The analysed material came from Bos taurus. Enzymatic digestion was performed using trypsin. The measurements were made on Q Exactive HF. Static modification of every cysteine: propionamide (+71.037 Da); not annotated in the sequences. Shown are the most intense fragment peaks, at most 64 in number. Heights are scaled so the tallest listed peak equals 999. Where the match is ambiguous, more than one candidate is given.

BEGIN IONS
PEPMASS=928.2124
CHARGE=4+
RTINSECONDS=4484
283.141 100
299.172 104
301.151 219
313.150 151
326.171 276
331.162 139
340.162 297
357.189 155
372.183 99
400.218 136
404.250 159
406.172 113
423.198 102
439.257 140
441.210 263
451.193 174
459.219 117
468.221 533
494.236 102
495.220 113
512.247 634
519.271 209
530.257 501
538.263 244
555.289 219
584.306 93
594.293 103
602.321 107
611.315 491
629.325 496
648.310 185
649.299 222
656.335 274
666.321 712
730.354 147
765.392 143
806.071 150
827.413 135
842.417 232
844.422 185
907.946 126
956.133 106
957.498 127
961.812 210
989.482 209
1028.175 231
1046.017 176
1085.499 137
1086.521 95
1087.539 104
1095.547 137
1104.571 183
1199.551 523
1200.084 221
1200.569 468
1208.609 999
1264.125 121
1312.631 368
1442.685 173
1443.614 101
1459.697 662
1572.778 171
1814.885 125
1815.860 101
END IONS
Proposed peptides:
1. SAATQAVPTPNQQPEVLYNQIFINNEWHDAVSK [secure, 99%]
Modifications: none | Chemical formula: C165H249N45O53 | Monoisotopic mass: 3708.8172 Da | Intensity explained: 78% | Bond coverage: 19 of 32 | Protein: Aldehyde dehydrogenase, mitochondrial (ALDH2, P20000) | Protein's organism: Bos taurus | Specificity: one end was not made by the enzyme | Order taken from the database: S1-T4, P8-T9, P10-Q13, P14-E15, N19-Q20, N25-E26, A30-K33
Assignments:
m/z 283.141: int(ATQ-H2O)
m/z 299.172: int(QAV)
m/z 301.151: int(ATQ)
m/z 313.150: b4-H2O
m/z 326.171: int(PEV)
m/z 331.162: b4
m/z 340.162: int(PNQ)
m/z 400.218: int(TQAV)
m/z 404.250: y4
m/z 406.172: int(YNQ)
m/z 423.198: int(HDAV)
m/z 439.257: int(PEVL)
m/z 441.210: b5-H2O
m/z 459.219: b5
m/z 468.221: int(PNQQ)
m/z 512.247: b6-H2O
m/z 519.271: y5
m/z 530.257: b6
m/z 538.263: int(PTPNQ)
m/z 602.321: int(PEVLY)
m/z 611.315: b7-H2O
m/z 629.325: b7
m/z 648.310: y11-NH3 2+
m/z 656.335: y6
m/z 666.321: int(PTPNQQ)
m/z 730.354: y12 2+
m/z 806.071: y20 3+
m/z 842.417: y7
m/z 907.946: y15 2+
m/z 961.812: y24 3+
m/z 989.482: y16 2+
m/z 1046.017: y17 2+
m/z 1085.499: y9
m/z 1095.547: y18 2+
m/z 1199.551: y10
m/z 1200.084: y20-NH3 2+
m/z 1208.609: y20 2+
m/z 1264.125: y21-NH3 2+
m/z 1312.631: y11
m/z 1442.685: y12-NH3
m/z 1459.697: y12
m/z 1572.778: y13
m/z 1814.885: y15